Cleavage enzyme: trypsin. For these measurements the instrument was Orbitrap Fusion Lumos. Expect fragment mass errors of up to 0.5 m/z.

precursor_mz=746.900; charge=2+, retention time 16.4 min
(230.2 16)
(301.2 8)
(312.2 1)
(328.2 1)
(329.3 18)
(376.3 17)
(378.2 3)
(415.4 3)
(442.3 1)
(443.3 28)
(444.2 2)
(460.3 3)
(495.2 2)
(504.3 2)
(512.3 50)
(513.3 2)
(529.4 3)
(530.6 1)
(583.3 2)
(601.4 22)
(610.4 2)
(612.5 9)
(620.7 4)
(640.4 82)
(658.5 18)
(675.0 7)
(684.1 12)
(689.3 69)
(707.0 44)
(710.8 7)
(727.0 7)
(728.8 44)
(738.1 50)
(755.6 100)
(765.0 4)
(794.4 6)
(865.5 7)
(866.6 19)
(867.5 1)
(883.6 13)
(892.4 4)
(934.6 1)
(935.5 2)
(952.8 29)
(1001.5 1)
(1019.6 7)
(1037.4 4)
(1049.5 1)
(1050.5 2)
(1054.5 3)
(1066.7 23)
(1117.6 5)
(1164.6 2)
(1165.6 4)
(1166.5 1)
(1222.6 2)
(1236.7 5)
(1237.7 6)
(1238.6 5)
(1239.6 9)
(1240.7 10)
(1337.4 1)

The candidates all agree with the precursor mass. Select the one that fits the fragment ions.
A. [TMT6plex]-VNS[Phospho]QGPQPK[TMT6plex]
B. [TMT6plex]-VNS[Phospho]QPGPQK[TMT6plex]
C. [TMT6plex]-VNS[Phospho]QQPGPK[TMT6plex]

Option B: [TMT6plex]-VNS[Phospho]QPGPQK[TMT6plex]. Ion matches (b and y): 14 for A, 16 for B and 14 for C.

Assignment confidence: secure
Ions assigned: y1 (376.3), y2 (504.3), y3 (601.4), y4 (658.5), y5 (755.6), y5²⁺ (378.2), y6 (883.6), y8 (1164.6), b1 (329.3), b2 (443.3), b3 (610.4), b6 (892.4), b8 (1117.6), y6-H2O (865.5), y6-NH3 (866.6), y8-H3PO4 (1066.7), b3-H3PO4 (512.3), b4-H3PO4 (640.4), b6-H3PO4 (794.4), b8-H3PO4 (1019.6), a1 (301.2), a2 (415.4), precursor-H2O²⁺ (738.1), b2 13C (444.2), b3-H3PO4 13C (513.3), y6-NH3 13C (867.5)